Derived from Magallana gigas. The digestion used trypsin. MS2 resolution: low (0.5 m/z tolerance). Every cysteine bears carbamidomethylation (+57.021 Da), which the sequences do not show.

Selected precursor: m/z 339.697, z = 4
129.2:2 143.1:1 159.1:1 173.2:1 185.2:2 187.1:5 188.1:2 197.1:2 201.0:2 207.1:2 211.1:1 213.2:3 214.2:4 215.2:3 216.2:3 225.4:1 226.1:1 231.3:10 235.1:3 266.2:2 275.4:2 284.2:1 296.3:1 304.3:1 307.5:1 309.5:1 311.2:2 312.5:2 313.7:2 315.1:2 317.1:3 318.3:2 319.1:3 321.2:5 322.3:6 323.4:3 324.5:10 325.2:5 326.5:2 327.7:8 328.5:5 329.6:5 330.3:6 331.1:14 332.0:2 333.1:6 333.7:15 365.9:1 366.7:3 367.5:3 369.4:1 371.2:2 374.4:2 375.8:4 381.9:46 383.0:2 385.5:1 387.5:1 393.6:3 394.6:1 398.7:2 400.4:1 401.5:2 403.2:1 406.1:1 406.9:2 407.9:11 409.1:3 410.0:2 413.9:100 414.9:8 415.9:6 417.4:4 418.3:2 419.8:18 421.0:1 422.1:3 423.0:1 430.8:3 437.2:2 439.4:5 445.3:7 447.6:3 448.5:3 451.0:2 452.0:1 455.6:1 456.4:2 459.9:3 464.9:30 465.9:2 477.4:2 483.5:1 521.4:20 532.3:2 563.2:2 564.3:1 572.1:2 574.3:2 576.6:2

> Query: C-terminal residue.
Lysine, written K.

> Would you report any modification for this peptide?
No modification to report.

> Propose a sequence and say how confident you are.
VNTLVRPDGEKK
Conf.: 98%
Other contenders: n/a

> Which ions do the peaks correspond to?
275.4 -> y2, 231.3 -> y4^2, 464.9 -> y8^2, 521.4 -> y9^2, 419.8 -> y11^3, 214.2 -> b2, 413.9 -> y11-H2O^3, 381.9 -> y10^3 or b7-H2O^2